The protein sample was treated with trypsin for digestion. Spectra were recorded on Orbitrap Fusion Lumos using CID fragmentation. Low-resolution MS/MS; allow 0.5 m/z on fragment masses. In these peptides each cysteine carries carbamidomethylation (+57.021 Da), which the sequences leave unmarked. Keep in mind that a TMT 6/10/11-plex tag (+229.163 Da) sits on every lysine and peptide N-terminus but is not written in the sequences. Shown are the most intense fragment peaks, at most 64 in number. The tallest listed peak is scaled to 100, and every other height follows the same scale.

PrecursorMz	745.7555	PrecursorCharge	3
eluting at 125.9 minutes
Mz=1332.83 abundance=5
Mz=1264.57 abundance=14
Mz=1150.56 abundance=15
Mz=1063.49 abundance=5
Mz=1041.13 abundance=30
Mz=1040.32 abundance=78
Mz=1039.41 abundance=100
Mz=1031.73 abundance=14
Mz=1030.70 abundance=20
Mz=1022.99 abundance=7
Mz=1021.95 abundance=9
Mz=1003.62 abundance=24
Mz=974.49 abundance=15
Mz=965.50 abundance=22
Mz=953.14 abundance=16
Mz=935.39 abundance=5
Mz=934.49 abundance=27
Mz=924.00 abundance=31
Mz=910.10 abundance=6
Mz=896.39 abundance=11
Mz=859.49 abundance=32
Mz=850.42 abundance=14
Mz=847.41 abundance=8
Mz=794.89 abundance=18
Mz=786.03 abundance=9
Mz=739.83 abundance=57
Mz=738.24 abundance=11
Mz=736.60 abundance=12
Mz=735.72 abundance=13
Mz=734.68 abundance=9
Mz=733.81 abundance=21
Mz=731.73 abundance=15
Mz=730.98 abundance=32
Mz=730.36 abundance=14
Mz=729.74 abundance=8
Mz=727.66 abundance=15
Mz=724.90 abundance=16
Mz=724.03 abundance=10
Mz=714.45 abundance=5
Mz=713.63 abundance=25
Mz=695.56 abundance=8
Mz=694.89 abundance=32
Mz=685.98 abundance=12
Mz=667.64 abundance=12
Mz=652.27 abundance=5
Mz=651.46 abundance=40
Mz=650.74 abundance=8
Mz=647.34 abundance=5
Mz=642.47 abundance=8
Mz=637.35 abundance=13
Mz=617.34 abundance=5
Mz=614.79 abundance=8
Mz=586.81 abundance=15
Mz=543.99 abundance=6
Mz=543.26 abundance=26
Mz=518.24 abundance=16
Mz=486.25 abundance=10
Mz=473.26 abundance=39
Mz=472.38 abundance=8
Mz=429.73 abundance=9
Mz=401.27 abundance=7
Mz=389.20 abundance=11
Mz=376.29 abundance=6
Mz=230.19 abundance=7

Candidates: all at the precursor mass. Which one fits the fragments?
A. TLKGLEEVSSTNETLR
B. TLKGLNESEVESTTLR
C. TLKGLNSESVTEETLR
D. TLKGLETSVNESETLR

TLKGLNSESVTEETLR, option C.

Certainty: 0.99
Peaks accounted for: 389.20 = y3, 518.24 = y4, 647.34 = y5, 847.41 = y7, 934.49 = y8, 1063.49 = y9, 1150.56 = y10, 1264.57 = y11, 896.39 = y14++, 953.14 = y15++, 401.27 = b3++, 429.73 = b4++, 486.25 = b5++, 543.26 = b6++, 586.81 = b7++, 651.46 = b8++, 694.89 = b9++, 794.89 = b11++, 859.49 = b12++, 924.00 = b13++, 974.49 = b14++, 730.36 = y6-H2O, 642.47 = b8-H2O++, 685.98 = b9-H2O++, 735.72 = b10-H2O++, 786.03 = b11-H2O++, 965.50 = b14-H2O++, 739.83 = parent-H2O+++, 935.39 = y8 M+1